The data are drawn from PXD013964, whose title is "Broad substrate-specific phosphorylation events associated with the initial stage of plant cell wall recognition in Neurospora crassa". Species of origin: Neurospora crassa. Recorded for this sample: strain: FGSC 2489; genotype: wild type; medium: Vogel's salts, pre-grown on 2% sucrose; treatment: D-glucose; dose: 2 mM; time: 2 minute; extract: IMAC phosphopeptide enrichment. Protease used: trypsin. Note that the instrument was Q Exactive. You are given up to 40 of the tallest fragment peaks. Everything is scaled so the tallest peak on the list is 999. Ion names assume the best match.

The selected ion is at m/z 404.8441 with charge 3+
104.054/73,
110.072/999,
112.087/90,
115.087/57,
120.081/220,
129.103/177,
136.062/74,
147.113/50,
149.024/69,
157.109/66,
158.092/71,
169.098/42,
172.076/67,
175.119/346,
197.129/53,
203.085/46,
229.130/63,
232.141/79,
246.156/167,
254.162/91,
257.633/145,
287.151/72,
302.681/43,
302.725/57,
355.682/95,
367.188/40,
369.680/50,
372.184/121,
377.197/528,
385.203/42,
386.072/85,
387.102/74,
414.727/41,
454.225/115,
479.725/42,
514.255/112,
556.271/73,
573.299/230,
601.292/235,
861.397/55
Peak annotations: y1 +R (175.119), y2 +A (246.156), y3 +M (377.197), y4 +H (514.255), y4 2+ (257.633), b2 +RP (254.162), b3 +M (385.203), y1-H2O (157.109), y1-NH3 (158.092), y2-NH3 (229.130), y7-H3PO4 (861.397), y8-H3PO4 2+ (479.725), b3-H2O (367.188), b4-H3PO4 (454.225), b5-H3PO4 (601.292), b6-H3PO4 2+ (369.680), parent-H3PO4 3+ (372.184), internal-MA (203.085), immonium M (104.054), immonium H (110.072), immonium R-NH3 (112.087), immonium F (120.081)
Candidates, best first:
1) RPMS(+79.97)FHMAR | 99%
Precursor error: +0.9 ppm
Share of listed intensity explained: 72%
Bonds covered: 6 of 8
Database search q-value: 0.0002
Observed mass: 1211.510 Da
Order not shown by the fragments: R1-P2, S4-F5